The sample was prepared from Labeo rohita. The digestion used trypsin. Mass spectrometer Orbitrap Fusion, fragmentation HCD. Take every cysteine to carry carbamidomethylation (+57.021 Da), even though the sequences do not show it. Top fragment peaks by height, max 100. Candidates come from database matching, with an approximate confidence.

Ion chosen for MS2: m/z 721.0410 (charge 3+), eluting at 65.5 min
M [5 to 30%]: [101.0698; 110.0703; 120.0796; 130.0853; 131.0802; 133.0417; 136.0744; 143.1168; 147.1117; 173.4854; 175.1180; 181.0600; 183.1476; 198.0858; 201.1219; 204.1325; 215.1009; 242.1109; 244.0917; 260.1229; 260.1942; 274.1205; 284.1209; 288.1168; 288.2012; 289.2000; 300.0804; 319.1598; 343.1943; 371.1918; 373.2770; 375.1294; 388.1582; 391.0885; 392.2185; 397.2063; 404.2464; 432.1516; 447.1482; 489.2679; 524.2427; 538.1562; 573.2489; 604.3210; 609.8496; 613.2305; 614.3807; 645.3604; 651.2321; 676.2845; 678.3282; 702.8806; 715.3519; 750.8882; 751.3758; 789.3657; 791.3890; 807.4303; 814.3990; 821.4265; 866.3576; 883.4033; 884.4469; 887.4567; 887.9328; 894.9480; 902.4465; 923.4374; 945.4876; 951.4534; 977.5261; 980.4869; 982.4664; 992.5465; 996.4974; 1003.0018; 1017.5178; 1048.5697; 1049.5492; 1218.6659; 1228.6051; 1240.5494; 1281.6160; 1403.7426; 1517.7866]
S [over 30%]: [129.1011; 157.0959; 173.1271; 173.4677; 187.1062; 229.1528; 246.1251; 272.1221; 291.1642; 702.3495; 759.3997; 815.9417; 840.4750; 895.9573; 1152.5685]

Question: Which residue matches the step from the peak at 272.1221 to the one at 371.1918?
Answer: A difference of 99.0697 is observed; it matches valine (V), residue mass 99.0684.

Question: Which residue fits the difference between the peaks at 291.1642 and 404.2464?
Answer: It works out to 113.0822, which fits leucine or isoleucine (L/I) (residue mass 113.0841).

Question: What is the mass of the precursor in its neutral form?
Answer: Subtract 1.00728 from the m/z and multiply the result by 3: 2160.101 Da.

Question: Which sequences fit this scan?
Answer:
* GVDVCINNAGLAHPEPLLSGK [very high]

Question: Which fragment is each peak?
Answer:
m/z 272.1221: b3
m/z 129.1011: a2
m/z 840.4750: y8
m/z 895.9573: y17²⁺
m/z 759.3997: y15²⁺
m/z 815.9417: y16²⁺
m/z 187.1062: y2-NH3
m/z 173.1271: LS-CO internal
m/z 291.1642: y3
m/z 246.1251: CI-CO internal
m/z 157.0959: b2
m/z 133.0417: immonium C(cam)
m/z 204.1325: y2
m/z 147.1117: y1
m/z 343.1943: a4
m/z 614.3807: y6
m/z 1048.5697: y10
m/z 1218.6659: y12
m/z 201.1219: LS internal
m/z 977.5261: y9
m/z 215.1009: VD internal
m/z 375.1294: DVC internal
m/z 1003.0018: y19²⁺
m/z 404.2464: y4
m/z 371.1918: b4
m/z 274.1205: CI internal
m/z 750.8882: y15-NH3²⁺
m/z 110.0703: immonium H
m/z 945.4876: y18²⁺
m/z 130.0853: y1-NH3
m/z 645.3604: y13²⁺
m/z 807.4303: y16-NH3²⁺
m/z 1403.7426: y14
m/z 388.1582: CIN internal
m/z 489.2679: y9²⁺
m/z 715.3519: precursor-NH3³⁺
m/z 1517.7866: y15

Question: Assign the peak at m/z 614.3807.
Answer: Peak at m/z 614.3807, assigned y6: the last 6 residues (PLLSGK), charge 1+.

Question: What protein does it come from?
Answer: Dehydrogenase/reductase SDR family member 11 (H4Q32_013055, A0ABQ8M014), residues 85 to 105; number of other genes with the same peptide: 1.